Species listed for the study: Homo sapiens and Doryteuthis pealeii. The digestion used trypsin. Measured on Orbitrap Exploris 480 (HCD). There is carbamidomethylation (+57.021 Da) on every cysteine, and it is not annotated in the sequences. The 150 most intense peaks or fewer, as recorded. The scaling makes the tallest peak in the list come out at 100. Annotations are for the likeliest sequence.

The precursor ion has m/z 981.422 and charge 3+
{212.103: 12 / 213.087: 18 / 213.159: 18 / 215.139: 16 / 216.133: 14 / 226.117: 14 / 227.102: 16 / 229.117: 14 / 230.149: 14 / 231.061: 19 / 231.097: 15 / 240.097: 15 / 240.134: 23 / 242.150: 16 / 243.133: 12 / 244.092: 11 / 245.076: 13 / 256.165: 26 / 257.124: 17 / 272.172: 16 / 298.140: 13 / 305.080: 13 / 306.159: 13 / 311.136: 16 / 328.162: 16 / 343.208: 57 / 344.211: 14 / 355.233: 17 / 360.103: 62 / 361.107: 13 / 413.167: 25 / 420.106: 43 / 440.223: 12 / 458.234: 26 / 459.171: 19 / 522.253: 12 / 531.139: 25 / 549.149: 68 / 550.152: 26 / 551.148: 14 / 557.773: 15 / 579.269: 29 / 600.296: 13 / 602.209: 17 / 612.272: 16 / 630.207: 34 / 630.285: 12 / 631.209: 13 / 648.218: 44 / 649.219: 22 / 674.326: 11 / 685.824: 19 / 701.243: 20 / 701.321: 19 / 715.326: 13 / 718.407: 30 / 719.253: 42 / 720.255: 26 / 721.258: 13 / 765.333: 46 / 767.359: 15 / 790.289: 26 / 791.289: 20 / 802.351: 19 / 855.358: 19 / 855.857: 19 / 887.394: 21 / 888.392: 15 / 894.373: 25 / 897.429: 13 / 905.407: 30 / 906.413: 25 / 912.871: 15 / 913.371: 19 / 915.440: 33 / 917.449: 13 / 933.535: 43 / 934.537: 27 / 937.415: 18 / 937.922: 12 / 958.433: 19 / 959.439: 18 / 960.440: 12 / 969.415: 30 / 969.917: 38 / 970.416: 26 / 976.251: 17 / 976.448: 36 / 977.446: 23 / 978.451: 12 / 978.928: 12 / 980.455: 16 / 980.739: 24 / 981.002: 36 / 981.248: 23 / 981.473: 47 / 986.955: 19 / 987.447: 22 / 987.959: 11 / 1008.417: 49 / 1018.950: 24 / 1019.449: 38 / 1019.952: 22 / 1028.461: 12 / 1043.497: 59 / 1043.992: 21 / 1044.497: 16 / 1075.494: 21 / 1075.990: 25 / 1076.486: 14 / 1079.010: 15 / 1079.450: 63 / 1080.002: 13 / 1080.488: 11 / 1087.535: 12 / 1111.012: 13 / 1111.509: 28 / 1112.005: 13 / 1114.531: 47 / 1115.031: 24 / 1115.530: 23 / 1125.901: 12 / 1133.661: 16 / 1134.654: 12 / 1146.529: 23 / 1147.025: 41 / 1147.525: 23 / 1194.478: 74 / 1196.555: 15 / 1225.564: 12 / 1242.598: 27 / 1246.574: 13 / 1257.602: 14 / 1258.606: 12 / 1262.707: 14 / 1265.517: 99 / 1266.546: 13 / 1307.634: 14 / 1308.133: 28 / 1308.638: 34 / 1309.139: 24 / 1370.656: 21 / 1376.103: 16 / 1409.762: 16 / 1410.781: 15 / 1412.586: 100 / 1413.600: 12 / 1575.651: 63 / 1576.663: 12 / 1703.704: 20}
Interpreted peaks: 272.172: y2 +PR; 343.208: y3 +A; 458.234: y4 +D; 630.285: y6 +GD; 701.321: y7 +A; 905.407: y9 +GF; 976.448: y10 +A; 305.080: b2 +(ac)-M(ox)D; 420.106: b3 +D; 648.218: b5 +DI; 719.253: b6 +A; 790.289: b7 +A; 440.223: y4-H2O; 612.272: y6-H2O; 887.394: y9-H2O; 958.433: y10-H2O; 1246.574: y12-H2O; 855.358: y17-NH3++; 912.871: y18-NH3++; 630.207: b5-H2O; 701.243: b6-H2O; 244.092: AGD internal; 256.165: IAA internal; 355.233: AALV internal; 459.171: DDDI internal; 344.211: y3 iso1; 631.209: b5-H2O iso1; 649.219: b5 iso1; 720.255: b6 iso1; 721.258: b6 iso2; 791.289: b7 iso1; 855.857: y17-NH3++ iso1; 888.392: y9-H2O iso1; 906.413: y9 iso1; 913.371: y18-NH3++ iso1; 959.439: y10-H2O iso1; 960.440: y10-H2O iso2; 977.446: y10 iso1; 978.451: y10 iso2
Match: (ac)-M(ox)DDDIAALVVDNGSGM(ox)CKAGFAGDDAPR
ID confidence: highly likely, 90%
Formula: C119H188N34O47S3 | Calculated mass: 2941.2528 Da | Matched intensity: 24% | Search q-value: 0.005 | Protein match: Actin, cytoplasmic 1 (ACTB, P60709) | Measured neutral mass: 2941.244 Da | Order not fixed by the main ion series: M1-D2, D4-I5, L8-K18, G20-F21, G23-D24, P27-R28